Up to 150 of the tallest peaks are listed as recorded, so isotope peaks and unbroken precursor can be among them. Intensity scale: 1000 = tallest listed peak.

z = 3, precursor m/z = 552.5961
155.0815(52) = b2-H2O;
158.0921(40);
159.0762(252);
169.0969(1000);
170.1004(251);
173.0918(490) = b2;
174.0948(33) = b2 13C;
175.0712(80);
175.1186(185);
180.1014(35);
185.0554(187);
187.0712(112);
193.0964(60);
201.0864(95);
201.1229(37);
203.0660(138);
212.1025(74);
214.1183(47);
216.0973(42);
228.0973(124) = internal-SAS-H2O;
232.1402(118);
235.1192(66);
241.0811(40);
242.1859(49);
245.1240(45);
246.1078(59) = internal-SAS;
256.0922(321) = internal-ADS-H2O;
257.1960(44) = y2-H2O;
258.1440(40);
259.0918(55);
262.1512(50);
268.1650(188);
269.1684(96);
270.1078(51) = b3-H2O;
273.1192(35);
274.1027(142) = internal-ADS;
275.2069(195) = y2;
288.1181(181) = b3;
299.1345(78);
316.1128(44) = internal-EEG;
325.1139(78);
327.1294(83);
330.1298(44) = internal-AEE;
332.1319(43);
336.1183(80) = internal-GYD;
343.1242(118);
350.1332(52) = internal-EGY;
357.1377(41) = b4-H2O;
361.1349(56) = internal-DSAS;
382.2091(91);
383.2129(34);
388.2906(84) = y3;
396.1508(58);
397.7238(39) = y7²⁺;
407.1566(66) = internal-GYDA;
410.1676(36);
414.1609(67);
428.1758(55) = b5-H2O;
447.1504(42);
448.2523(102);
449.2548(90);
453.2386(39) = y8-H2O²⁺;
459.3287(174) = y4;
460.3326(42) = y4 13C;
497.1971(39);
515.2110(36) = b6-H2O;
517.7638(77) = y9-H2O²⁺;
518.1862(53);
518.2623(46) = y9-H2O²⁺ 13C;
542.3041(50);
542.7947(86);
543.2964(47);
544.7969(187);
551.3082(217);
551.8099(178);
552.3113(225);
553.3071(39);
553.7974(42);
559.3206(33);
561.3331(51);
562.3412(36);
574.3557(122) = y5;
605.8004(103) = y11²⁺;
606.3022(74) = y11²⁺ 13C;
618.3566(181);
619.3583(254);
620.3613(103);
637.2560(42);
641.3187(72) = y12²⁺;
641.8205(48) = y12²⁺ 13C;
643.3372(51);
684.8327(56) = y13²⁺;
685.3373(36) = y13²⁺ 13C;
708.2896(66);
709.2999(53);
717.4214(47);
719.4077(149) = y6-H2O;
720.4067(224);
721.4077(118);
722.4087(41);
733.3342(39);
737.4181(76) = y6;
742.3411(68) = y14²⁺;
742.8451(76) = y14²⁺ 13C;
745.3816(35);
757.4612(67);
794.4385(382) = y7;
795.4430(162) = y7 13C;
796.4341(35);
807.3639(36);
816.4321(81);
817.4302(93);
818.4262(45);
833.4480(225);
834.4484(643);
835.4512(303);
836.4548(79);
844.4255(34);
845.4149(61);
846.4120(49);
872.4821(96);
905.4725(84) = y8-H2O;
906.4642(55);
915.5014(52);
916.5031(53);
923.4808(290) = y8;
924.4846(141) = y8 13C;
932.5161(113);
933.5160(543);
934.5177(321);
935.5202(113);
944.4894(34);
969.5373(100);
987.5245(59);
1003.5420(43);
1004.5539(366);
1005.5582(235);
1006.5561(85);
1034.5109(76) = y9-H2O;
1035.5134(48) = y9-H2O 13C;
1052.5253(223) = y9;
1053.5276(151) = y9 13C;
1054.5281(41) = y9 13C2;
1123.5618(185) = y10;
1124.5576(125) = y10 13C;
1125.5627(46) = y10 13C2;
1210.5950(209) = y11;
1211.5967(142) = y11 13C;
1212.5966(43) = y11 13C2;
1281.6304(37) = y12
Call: TADSASAEEGYDALKK
Estimated confidence: 0.99
Could also be: -
Chemical formula: C69H110N18O29 | Theoretical neutral mass: 1654.7686 Da | Intensity explained: 35% | Cleavages seen: 13 of 15 | Source protein: Chaperone protein ClpB (clpB, Q5LND5) | Position in protein: 148-163 | Species: Ruegeria pomeroyi

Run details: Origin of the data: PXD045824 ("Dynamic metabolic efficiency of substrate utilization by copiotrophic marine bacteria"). Species listed for the study: Alteromonas macleodii and Ruegeria pomeroyi DSS-3. Sample details: strain: DSS-3; material: cells; medium: acetate. Proteins were proteolysed with trypsin. Data were collected on Orbitrap Fusion.